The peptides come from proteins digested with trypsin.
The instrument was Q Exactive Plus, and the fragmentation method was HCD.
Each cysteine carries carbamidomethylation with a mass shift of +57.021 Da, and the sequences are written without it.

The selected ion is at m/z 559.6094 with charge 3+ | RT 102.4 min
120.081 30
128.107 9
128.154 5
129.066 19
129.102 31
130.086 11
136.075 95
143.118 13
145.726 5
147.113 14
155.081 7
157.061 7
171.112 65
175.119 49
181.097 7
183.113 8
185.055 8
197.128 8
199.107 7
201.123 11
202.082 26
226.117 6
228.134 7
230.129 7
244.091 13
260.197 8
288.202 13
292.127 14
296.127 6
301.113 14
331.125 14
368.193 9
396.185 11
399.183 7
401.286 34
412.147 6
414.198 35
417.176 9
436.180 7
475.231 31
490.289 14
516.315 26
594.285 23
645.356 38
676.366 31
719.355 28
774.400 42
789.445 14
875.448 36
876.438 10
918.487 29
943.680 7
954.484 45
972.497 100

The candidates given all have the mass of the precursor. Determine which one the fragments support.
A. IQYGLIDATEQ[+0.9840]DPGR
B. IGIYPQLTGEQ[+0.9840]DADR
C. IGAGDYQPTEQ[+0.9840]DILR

C, which is IGAGDYQPTEQ[+0.9840]DILR. The counts of b and y ions that match are 1 for A, 3 for B and 10 for C.

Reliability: 0.99
Fragment ions: 175.119 y1 +R, 288.202 y2 +L, 401.286 y3 +I, 516.315 y4 +D, 645.356 y5 +Q[+0.9840], 774.400 y6 +E, 875.448 y7 +T, 972.497 y8 +P, 171.112 b2 +IG, 414.198 b5 +AGD, 954.484 y8-H2O, 396.185 b5-H2O, 143.118 a2, 129.066 internal GA, 181.097 internal PT-H2O, 199.107 internal PT, 226.117 internal QP, 244.091 internal AGD, 292.127 internal YQ, 301.113 internal GAGD, 136.075 imm Y